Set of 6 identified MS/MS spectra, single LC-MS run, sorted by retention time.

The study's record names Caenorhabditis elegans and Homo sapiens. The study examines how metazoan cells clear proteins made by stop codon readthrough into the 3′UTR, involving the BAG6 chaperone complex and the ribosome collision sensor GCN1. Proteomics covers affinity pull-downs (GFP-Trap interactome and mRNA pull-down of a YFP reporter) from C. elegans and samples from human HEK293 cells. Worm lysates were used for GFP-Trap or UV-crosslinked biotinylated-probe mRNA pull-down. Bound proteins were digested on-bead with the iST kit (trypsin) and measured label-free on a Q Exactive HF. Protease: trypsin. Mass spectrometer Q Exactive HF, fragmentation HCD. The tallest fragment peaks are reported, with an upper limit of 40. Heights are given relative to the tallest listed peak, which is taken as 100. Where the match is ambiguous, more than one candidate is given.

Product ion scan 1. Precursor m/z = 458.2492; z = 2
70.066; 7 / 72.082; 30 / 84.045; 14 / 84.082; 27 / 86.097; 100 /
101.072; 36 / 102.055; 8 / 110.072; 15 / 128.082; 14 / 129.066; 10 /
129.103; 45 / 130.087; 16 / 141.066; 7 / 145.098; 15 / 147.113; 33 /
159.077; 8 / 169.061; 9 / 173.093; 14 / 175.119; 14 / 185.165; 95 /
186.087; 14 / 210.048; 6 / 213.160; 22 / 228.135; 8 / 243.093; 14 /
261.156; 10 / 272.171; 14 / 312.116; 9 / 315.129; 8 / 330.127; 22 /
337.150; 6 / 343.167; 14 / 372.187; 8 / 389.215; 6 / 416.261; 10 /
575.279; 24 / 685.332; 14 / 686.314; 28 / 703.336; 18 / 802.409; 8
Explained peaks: y1 147.113, y2 261.156, y3 389.215, y5 575.279, y6 703.336, y7 802.409, b2 213.160, y1-H2O 129.103, y1-NH3 130.087, y3-NH3 372.187, y6-H2O 685.332, y6-NH3 686.314, y6-H2O++ 343.167, a2 185.165, QG internal 186.087, VQ internal 228.135, QGE internal 315.129, immonium V 72.082, immonium E-H2O 84.045, immonium K-NH3 84.082, immonium L/I 86.097, immonium Q 101.072, immonium E 102.055
Plausible peptides: {"IVQGEQNK": "99%"}
Precursor error: +1.9 ppm; Matched intensity: 75%; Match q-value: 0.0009

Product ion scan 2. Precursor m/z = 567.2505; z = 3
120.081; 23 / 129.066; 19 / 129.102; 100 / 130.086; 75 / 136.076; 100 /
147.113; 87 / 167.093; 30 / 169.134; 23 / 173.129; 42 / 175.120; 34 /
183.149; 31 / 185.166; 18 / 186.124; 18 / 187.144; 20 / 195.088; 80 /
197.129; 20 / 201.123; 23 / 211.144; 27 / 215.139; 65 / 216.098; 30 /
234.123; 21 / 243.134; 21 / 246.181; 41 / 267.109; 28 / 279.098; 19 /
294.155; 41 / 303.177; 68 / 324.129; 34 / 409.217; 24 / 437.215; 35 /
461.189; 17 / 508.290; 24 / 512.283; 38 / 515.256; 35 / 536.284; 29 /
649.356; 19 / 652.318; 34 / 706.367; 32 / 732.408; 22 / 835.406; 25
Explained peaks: y1 175.120, y2 303.177, y4 515.256, y5 652.318, b2 216.098, immonium Y 136.076
Plausible peptides: {"TNYDYYLDHPDQR": "90%"}
Precursor error: +1.3 ppm; Matched intensity: 20%; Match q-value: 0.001

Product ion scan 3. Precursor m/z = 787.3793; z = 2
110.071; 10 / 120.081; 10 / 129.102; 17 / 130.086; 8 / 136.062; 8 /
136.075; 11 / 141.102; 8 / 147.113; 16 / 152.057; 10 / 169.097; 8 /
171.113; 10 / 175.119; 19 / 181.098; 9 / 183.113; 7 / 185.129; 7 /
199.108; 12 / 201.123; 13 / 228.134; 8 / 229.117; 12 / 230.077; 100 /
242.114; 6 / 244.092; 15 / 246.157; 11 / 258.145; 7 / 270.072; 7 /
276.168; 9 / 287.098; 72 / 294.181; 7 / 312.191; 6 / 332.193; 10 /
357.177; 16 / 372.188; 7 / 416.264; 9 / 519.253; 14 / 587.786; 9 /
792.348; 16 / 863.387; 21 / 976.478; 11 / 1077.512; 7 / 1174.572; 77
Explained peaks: y1 175.119, y2 276.168, y4 519.253, y7 792.348, y8 863.387, y9 976.478, y10 1077.512, y11 1174.572, y11++ 587.786, b2 230.077, b3 287.098, b3-NH3 270.072, GL internal 171.113, PT-H2O internal 181.098, LA internal 185.129, PT internal 199.108, NE internal 244.092, LPT-H2O internal 294.181, LPT internal 312.191
Plausible peptides: {"NDGLPTLASADNETR": "99%"}
Precursor error: +3.9 ppm; Matched intensity: 67%; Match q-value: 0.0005

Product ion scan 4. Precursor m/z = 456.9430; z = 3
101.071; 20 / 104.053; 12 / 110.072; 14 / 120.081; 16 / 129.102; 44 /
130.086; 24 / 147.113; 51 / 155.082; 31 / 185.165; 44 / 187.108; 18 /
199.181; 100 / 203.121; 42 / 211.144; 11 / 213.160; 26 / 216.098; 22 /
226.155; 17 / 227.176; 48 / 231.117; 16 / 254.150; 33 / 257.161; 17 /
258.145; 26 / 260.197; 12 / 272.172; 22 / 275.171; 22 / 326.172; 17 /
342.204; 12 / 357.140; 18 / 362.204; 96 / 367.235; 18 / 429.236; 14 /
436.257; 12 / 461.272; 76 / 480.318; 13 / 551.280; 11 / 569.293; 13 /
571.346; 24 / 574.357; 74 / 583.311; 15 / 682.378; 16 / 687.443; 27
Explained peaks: y1 147.113, y2 275.171, y3 362.204, y4 461.272, y5 574.357, y6 687.443, b2 227.176, b3 342.204, b4 429.236, b6 583.311, b7 682.378, y1-H2O 129.102, y1-NH3 130.086, y2-H2O 257.161, y2-NH3 258.145, a2 199.181, PG internal 155.082, VI-CO internal 185.165, VS internal 187.108, VI internal 213.160, SQ internal 216.098, PGV internal 254.150, DSPG internal 357.140, PGVI internal 367.235, PGVIL internal 480.318, immonium Q 101.071
Plausible peptides: {"LIDSPGVILVSQK": "99%"}
Precursor error: +3.5 ppm; Matched intensity: 79%; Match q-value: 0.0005

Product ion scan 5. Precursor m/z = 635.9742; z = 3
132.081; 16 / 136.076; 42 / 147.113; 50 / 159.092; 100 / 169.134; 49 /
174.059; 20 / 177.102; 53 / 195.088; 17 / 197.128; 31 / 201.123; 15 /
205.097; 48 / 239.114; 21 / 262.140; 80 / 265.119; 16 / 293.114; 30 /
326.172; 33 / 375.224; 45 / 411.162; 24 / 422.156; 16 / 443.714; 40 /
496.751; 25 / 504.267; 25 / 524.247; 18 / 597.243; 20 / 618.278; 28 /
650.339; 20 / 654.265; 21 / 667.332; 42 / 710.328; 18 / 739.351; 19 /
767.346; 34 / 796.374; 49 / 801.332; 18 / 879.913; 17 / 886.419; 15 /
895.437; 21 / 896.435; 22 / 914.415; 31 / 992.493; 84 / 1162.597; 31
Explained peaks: y1 147.113, y2 262.140, y3 375.224, y4 504.267, y5 667.332, y6 796.374, y7 895.437, y8 992.493, y8++ 496.751, y10 1162.597, y11++ 650.339, y15++ 879.913, b2 205.097, b7 801.332, b8 914.415, a2 177.102, a8 886.419, PV-CO internal 169.134, HG internal 195.088, PV internal 197.128, TH internal 239.114, EY-CO internal 265.119, EY internal 293.114, PVE internal 326.172, DTHG internal 411.162, EYE internal 422.156, PVEYE internal 618.278, immonium Y 136.076, immonium W 159.092, y7 isotope 896.435
Plausible peptides: {"FGWDTHGLPVEYEIDK": "99%"}
Precursor error: +3.3 ppm; Matched intensity: 83%; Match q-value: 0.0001

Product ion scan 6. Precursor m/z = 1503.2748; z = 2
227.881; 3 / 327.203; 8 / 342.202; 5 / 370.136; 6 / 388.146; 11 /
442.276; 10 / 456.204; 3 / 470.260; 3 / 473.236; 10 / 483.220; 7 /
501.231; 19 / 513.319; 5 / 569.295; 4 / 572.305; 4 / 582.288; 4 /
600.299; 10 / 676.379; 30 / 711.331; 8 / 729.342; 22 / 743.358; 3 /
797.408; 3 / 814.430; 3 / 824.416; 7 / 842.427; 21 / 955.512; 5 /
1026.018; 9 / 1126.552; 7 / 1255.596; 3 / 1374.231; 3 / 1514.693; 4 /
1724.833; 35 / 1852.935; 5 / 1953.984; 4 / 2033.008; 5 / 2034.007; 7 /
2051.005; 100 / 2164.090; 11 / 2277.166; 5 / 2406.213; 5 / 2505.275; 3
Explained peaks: y4 442.276, y5 513.319, y6 676.379, y10 1126.552, y11 1255.596, y13 1514.693, y15 1724.833, y16 1852.935, y17 1953.984, y18++ 1026.018, b5 388.146, b6 501.231, b7 600.299, b8 729.342, b9 842.427, b10 955.512, y18-H2O 2033.008, y18-NH3 2034.007, b5-H2O 370.136, b6-H2O 483.220, b7-H2O 582.288, b8-H2O 711.331, b9-H2O 824.416, a6 473.236, a7 572.305, a9 814.430, PTK internal 327.203, IVE internal 342.202
Plausible peptides: {"SGDAGIVELIPTKPLC(cam)VESFTDYAPLGR": "99%"}
Precursor error: +4.5 ppm; Matched intensity: 65%; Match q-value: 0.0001